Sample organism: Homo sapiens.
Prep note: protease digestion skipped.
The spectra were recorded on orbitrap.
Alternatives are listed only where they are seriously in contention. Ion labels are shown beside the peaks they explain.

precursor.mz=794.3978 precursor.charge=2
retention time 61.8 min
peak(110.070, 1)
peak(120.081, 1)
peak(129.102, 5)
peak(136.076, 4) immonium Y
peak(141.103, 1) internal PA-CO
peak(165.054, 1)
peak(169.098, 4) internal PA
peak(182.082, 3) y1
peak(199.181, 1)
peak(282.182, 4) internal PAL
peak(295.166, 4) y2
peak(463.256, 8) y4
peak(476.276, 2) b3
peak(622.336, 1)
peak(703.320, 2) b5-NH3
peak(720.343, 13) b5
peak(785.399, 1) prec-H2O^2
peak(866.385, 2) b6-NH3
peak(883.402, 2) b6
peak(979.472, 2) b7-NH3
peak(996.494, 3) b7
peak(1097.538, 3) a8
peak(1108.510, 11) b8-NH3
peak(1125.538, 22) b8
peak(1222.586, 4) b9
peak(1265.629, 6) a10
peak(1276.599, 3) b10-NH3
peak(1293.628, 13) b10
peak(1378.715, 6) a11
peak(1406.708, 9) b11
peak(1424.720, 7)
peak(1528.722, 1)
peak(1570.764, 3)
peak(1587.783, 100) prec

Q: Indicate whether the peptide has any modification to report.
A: No modifications to list.

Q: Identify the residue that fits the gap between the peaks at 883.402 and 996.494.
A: They sit 113.092 apart, and that matches leucine or isoleucine (L/I) (residue mass 113.084).

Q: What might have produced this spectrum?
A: RYREDYIEPALY 99%

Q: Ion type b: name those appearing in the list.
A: b3, b5, b6, b7, b8, b9, b10 and b11.

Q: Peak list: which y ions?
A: y1, y2 and y4.